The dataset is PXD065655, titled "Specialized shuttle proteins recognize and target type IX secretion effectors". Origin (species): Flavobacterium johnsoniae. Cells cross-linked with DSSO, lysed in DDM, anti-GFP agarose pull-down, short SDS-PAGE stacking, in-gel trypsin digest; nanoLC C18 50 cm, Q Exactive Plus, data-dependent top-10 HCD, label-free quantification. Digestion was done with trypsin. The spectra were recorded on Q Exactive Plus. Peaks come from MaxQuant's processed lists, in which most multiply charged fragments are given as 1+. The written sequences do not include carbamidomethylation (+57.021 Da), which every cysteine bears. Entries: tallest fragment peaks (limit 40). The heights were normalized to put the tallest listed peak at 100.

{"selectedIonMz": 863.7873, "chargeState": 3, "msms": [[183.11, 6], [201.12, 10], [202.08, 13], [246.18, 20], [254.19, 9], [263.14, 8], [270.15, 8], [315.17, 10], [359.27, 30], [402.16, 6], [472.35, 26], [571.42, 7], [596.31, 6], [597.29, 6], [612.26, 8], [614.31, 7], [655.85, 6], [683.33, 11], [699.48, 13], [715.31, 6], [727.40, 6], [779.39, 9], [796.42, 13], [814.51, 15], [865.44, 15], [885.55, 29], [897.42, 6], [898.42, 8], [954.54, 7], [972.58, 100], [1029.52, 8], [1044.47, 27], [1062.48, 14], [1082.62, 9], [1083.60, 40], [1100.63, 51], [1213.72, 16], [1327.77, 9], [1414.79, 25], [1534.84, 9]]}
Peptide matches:
1. DIFPVGSSSGLGGFALLTSDNKLHR as its M+1 isotope [weak, 40%]
2. something unlisted [weak, 60%]
Precursor neutral mass: 2588.340 Da (M+1 peak)
Peaks accounted for:
201.12 a2
727.40 y13-18^2
1083.60 y9
1414.79 y12